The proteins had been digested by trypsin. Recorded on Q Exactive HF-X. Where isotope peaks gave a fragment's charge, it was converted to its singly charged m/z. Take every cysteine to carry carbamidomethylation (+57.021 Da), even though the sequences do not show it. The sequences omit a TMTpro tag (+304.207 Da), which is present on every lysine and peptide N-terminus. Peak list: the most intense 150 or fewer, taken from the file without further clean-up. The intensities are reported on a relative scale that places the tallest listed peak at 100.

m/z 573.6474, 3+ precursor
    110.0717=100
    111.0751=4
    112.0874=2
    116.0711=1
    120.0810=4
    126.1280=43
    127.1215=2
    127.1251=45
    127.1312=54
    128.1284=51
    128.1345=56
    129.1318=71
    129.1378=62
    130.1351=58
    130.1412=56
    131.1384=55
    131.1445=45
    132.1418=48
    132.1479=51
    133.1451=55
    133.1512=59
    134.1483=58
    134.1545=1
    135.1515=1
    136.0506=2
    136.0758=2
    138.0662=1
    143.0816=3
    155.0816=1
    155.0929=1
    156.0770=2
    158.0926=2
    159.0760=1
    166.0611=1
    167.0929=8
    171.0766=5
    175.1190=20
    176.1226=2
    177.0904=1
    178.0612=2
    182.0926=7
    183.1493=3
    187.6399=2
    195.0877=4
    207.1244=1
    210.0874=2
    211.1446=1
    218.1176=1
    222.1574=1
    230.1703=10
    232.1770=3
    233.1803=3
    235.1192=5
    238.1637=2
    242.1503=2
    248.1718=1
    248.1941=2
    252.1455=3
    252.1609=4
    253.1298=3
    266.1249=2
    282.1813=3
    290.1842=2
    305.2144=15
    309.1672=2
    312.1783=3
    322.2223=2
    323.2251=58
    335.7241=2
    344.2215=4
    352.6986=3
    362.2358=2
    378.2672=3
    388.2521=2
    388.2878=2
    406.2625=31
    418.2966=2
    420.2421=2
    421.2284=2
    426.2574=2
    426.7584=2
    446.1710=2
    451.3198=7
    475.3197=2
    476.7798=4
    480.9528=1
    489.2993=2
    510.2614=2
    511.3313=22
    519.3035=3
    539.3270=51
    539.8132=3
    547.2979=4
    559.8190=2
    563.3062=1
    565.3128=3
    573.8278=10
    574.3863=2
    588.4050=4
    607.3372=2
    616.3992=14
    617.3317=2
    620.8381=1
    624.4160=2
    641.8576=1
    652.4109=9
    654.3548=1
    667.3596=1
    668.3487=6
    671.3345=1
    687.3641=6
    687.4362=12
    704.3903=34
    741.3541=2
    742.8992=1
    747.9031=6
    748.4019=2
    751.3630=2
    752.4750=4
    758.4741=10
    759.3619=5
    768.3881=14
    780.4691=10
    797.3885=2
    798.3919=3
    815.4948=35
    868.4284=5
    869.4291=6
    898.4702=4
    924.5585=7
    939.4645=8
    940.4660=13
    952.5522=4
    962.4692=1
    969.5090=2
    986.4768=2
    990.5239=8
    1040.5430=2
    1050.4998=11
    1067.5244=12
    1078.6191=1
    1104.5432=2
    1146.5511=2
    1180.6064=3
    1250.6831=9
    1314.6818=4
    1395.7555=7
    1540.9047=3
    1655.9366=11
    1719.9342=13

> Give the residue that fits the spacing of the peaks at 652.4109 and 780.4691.
For a gap of 128.0582, the match is glutamine (Q), with residue mass 128.0586.

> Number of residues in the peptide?
Number of residues: 12.

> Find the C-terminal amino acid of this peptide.
The residue is arginine (R).

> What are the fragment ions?
175.1190  y(1) +R
312.1783  y(2) +H
668.3487  y(5) +ENL
797.3885  y(6) +E
868.4284  y(7) +A
939.4645  y(8) +A
1067.5244  y(9) +Q
539.3270  b(2) +PH
652.4109  b(3) +I
780.4691  b(4) +Q
426.2574  b(5)²⁺ +A
158.0926  y(1)-NH3
1050.4998  y(9)-NH3
511.3313  a(2)
624.4160  a(3)
752.4750  a(4)
110.0717  immonium H
112.0874  immonium R-NH3
305.2144  whole tag
126.1280  reporter
127.1215  reporter
127.1251  reporter
127.1312  reporter
128.1284  reporter
128.1345  reporter
129.1318  reporter
129.1378  reporter
130.1351  reporter
130.1412  reporter
131.1384  reporter
131.1445  reporter
132.1418  reporter
132.1479  reporter
133.1451  reporter
133.1512  reporter
134.1483  reporter
134.1545  reporter
135.1515  reporter
111.0751  immonium H M+1
176.1226  y(1) M+1
426.7584  b(5)²⁺ M+1

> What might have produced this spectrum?
PHIQAAEENLHR
Conf.: firm

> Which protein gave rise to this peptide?
MICOS complex subunit MIC60 (IMMT, A0A9F2RAL8), residues 326 to 337.

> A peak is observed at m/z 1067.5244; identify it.
Ion: y(9). m/z: 1067.5244. Corresponds to the last 9 residues (QAAEENLHR), charge 1+.